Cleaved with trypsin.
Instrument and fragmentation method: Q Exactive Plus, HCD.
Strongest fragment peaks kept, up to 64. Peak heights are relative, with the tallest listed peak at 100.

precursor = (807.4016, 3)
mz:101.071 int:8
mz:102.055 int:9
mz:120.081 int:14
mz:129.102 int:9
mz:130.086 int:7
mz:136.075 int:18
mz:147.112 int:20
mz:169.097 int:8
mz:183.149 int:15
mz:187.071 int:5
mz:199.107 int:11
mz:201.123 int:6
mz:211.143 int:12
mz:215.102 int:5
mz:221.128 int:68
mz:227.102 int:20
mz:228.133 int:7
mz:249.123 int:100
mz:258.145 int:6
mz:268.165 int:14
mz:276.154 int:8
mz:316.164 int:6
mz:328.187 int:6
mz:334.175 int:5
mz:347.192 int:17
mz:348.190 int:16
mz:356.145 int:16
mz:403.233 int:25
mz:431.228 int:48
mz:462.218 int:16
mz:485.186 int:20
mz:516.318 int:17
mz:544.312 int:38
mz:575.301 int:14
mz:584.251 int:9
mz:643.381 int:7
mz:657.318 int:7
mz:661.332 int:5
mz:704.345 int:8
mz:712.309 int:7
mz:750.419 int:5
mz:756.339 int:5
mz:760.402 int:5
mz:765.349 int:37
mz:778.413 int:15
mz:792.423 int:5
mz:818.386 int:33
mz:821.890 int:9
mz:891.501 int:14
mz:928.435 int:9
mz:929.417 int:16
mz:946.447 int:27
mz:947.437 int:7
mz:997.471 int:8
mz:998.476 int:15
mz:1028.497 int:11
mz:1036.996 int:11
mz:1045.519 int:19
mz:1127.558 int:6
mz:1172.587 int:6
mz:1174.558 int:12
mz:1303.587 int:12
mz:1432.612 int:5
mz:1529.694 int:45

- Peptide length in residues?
  It contains 21 residues.

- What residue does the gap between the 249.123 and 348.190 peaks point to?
  That is a gap of 99.067, so it matches valine (V) (residue mass 99.068).

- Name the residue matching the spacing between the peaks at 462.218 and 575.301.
  For a gap of 113.083, the match is leucine or isoleucine (L/I), with residue mass 113.084.

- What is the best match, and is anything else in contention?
  TFVPLGYIPEEEVQNELDAEK - almost certain, 99%

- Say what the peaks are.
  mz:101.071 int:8 [imm(Q)]
mz:102.055 int:9 [imm(E)]
mz:120.081 int:14 [imm(F)]
mz:129.102 int:9 [y1-H2O]
mz:130.086 int:7 [y1-NH3]
mz:136.075 int:18 [imm(Y)]
mz:147.112 int:20 [y1]
mz:169.097 int:8 [unknown]
mz:183.149 int:15 [PL-CO internal]
mz:187.071 int:5 [DA internal]
mz:199.107 int:11 [PE-CO internal]
mz:201.123 int:6 [unknown]
mz:211.143 int:12 [PL internal]
mz:215.102 int:5 [unknown]
mz:221.128 int:68 [a2]
mz:227.102 int:20 [PE internal]
mz:228.133 int:7 [VQ internal]
mz:249.123 int:100 [b2]
mz:258.145 int:6 [y2-H2O]
mz:268.165 int:14 [PLG internal]
mz:276.154 int:8 [y2]
mz:316.164 int:6 [unknown]
mz:328.187 int:6 [unknown]
mz:334.175 int:5 [LGY internal]
mz:347.192 int:17 [y3]
mz:348.190 int:16 [b3]
mz:356.145 int:16 [PEE internal]
mz:403.233 int:25 [unknown]
mz:431.228 int:48 [PLGY internal]
mz:462.218 int:16 [y4]
mz:485.186 int:20 [PEEE internal]
mz:516.318 int:17 [unknown]
mz:544.312 int:38 [PLGYI internal]
mz:575.301 int:14 [y5]
mz:584.251 int:9 [PEEEV internal]
mz:643.381 int:7 [unknown]
mz:657.318 int:7 [unknown]
mz:661.332 int:5 [unknown]
mz:704.345 int:8 [y6]
mz:712.309 int:7 [PEEEVQ internal]
mz:750.419 int:5 [a7]
mz:756.339 int:5 [y13-H2O^2]
mz:760.402 int:5 [b7-H2O]
mz:765.349 int:37 [y13^2]
mz:778.413 int:15 [b7]
mz:792.423 int:5 [unknown]
mz:818.386 int:33 [y7]
mz:821.890 int:9 [y14^2]
mz:891.501 int:14 [b8]
mz:928.435 int:9 [y8-H2O]
mz:929.417 int:16 [y8-NH3]
mz:946.447 int:27 [y8]
mz:947.437 int:7 [unknown]
mz:997.471 int:8 [unknown]
mz:998.476 int:15 [unknown]
mz:1028.497 int:11 [y9-NH3]
mz:1036.996 int:11 [y18^2]
mz:1045.519 int:19 [y9]
mz:1127.558 int:6 [unknown]
mz:1172.587 int:6 [unknown]
mz:1174.558 int:12 [y10]
mz:1303.587 int:12 [y11]
mz:1432.612 int:5 [unknown]
mz:1529.694 int:45 [y13]

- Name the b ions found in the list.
  b2, b3, b7 and b8.

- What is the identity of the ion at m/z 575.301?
  m/z 575.301 is y5: the last 5 residues (LDAEK), charge 1+.

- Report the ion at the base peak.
  At m/z 249.123: b2, corresponding to the first 2 residues (TF), charge 1+.

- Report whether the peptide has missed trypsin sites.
  No missed sites.